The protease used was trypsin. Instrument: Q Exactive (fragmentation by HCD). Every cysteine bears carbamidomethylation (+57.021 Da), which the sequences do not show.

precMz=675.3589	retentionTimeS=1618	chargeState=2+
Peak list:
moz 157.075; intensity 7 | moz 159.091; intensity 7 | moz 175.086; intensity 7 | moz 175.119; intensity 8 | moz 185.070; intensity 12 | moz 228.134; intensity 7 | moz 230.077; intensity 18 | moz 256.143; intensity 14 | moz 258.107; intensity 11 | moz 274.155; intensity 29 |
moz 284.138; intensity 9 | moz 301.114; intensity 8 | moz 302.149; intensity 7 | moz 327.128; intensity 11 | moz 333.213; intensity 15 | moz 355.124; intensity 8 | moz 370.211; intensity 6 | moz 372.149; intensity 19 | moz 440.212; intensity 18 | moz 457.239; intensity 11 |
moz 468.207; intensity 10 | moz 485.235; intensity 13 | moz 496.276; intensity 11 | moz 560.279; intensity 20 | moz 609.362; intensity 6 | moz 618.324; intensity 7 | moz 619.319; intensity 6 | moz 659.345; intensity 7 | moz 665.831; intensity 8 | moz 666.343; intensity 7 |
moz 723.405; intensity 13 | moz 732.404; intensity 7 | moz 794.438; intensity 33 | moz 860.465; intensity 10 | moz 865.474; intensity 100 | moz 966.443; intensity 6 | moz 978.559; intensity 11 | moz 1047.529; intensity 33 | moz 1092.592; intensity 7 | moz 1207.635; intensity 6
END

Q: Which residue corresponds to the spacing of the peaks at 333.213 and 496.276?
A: They sit 163.063 apart, and that matches tyrosine (Y) (residue mass 163.063).

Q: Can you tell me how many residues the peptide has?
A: 13 residues long.

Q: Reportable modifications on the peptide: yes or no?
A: No, there is none to report.

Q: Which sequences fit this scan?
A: AADNIAANLYSVK
Reliability: very high

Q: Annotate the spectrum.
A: 865.474 (y8), 794.438 (y7), 372.149 (b4), 230.077 (int DN), 333.213 (y3), 723.405 (y6), 485.235 (b5), 457.239 (a5), 496.276 (y4), 258.107 (b3), 978.559 (y9), 468.207 (b5-17), 355.124 (b4-17), 301.114 (int ADN), 228.134 (int NI), 1092.592 (y10), 666.343 (prec-18^2), 1207.635 (y11), 609.362 (y5)

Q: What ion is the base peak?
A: Ion y8 is the peak at m/z 865.474: the last 8 residues (AANLYSVK), charge 1+.

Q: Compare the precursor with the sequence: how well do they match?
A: The deviation from the calculated m/z of 675.3566 is +3.4 ppm.